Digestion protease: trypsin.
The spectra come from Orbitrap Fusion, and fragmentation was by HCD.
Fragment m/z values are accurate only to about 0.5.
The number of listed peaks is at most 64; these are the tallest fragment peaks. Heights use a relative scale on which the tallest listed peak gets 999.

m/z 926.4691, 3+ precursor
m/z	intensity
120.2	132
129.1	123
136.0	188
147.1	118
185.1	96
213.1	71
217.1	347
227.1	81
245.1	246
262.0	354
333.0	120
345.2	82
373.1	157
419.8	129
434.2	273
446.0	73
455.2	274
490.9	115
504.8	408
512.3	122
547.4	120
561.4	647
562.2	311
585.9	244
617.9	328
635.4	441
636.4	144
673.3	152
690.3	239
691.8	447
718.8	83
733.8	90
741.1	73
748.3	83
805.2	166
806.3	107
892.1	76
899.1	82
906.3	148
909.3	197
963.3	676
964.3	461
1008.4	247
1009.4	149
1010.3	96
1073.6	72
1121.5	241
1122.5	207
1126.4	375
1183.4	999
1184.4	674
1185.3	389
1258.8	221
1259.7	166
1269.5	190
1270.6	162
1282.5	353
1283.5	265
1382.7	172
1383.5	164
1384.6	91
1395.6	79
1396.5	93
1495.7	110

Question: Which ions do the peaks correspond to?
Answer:
- y1, 147.1
- y3, 333.0
- y4, 434.2
- y5, 562.2
- y6, 690.3
- y7, 805.2
- y8, 906.3
- y9, 963.3
- y10, 1126.4
- y11, 1183.4
- y12, 1282.5
- y13, 1395.6
- y23++, 1258.8
- b2, 262.0
- b10++, 585.9
- b11, 1269.5
- b11++, 635.4
- b12, 1382.7
- b12++, 691.8
- b13, 1495.7
- b13++, 748.3
- y1-H2O, 129.1
- y6-NH3, 673.3
- b16-H2O++, 899.1
- imm Y, 136.0
- y7 13C, 806.3
- y9 13C, 964.3
- y11 13C, 1184.4
- b11 13C, 1270.6
- y12 13C, 1283.5
- b12 13C, 1383.5

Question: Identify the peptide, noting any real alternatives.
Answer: {"FNPFQLTNHAVLLVGYGTDQQTGEK": 0.99}

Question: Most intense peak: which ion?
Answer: Identity of m/z 1183.4: y11 - the last 11 residues (GYGTDQQTGEK), charge 1+.

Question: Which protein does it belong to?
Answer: Dipeptidyl peptidase 1 (ctsc.L, Q7T0N7), residues 392 to 416; the same sequence is also encoded elsewhere (other genes: 1).